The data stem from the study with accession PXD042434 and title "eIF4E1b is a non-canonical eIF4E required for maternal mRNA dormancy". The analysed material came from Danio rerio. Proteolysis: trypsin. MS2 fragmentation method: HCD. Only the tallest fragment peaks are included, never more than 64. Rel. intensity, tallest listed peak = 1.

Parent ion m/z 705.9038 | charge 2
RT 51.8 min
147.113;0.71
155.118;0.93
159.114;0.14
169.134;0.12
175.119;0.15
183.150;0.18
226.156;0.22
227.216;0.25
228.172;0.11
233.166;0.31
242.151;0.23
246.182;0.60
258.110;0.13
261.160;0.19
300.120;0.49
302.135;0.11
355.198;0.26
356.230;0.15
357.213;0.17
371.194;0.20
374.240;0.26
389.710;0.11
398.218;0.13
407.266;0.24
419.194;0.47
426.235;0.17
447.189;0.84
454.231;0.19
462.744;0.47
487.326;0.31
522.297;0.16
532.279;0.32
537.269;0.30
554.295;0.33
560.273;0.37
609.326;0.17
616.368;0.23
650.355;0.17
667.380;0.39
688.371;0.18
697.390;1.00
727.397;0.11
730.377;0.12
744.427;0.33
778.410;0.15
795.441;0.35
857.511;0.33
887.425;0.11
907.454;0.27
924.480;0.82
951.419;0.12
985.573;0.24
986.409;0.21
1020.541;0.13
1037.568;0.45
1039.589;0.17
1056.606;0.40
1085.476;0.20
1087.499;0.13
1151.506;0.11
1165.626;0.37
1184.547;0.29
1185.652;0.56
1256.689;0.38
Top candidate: (+26.02)-KAEAQLQELQVK 90%
Precursor error: +3.7 ppm; Share of listed intensity explained: 68%; Bond coverage: 11 of 11; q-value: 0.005; Source protein: Myosin-9 isoform X1 (myh9b, A0AC58J082); Organism: Danio rerio; Residues whose order the peaks leave open: none
Marked peaks: 147.11 is y1 | 155.12 is b1 | 226.16 is b2 | 228.17 is y2-H2O | 242.15 is internal QL | 246.18 is y2 | 258.11 is internal QE | 355.20 is b3 | 356.23 is y3-H2O | 357.21 is y3-NH3 | 371.19 is internal LQE | 374.24 is y3 | 389.71 is b7-NH3²⁺ | 426.24 is b4 | 454.23 is b8-NH3²⁺ | 462.74 is b8²⁺ | 487.33 is y4 | 537.27 is b5-NH3 | 554.30 is b5 | 616.37 is y5 | 650.36 is b6-NH3 | 667.38 is b6 | 697.39 is p-NH3²⁺ | 727.40 is y6-NH3 | 744.43 is y6 | 778.41 is b7-NH3 | 795.44 is b7 | 857.51 is y7 | 907.45 is b8-NH3 | 924.48 is b8 | 985.57 is y8 | 1020.54 is b9-NH3 | 1037.57 is b9 | 1039.59 is y9-NH3 | 1056.61 is y9 | 1165.63 is b10 | 1185.65 is y10 | 1256.69 is y11